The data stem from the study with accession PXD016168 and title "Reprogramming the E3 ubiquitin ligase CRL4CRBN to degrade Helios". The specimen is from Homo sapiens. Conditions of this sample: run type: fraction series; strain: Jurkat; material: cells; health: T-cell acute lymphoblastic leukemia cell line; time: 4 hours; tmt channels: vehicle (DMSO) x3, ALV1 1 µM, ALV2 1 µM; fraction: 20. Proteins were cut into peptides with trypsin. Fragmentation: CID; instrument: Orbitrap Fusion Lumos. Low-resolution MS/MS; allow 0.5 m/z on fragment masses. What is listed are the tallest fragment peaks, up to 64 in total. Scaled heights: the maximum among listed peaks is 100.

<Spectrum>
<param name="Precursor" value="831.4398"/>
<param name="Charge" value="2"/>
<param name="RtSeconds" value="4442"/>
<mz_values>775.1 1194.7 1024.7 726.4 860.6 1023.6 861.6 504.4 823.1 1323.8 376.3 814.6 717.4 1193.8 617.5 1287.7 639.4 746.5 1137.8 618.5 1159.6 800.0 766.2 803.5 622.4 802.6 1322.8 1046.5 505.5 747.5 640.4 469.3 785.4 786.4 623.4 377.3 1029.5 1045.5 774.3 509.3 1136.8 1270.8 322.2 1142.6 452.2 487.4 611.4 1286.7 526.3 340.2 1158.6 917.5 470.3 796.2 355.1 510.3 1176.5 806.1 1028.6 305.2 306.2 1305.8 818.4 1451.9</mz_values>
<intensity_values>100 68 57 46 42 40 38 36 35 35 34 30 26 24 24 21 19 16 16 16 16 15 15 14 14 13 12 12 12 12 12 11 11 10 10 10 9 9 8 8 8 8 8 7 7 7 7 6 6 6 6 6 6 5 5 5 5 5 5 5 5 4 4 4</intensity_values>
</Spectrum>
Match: NPQEGLYNELQK[TMT6plex]
Posterior probability: 0.99
Formula: C70[13C]4H117N18[15N]O24
Matched intensity: 37%
Bond coverage: 9 of 11
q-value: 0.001
Protein match: T-cell surface glycoprotein CD3 zeta chain (CD247, P20963)
Protein positions: 105-116
Observed mass: 1660.865 Da
Labelled peaks: 322.2 [b3-H2O] | 340.2 [b3] | 376.3 [y1] | 377.3 [y1 iso1] | 452.2 [b4-NH3] | 469.3 [b4] | 487.4 [y2-NH3] | 504.4 [y2] | 505.5 [y2 iso1] | 509.3 [b5-NH3] | 526.3 [b5] | 611.4 [a6] | 617.5 [y3] | 622.4 [b6-NH3] | 639.4 [b6] | 746.5 [y4] | 785.4 [b7-NH3] | 802.6 [b7] | 860.6 [y5] | 1023.6 [y6] | 1028.6 [b9-NH3] | 1045.5 [b9] | 1136.8 [y7] | 1158.6 [b10] | 1193.8 [y8] | 1286.7 [b11] | 1305.8 [y9-NH3] | 1322.8 [y9]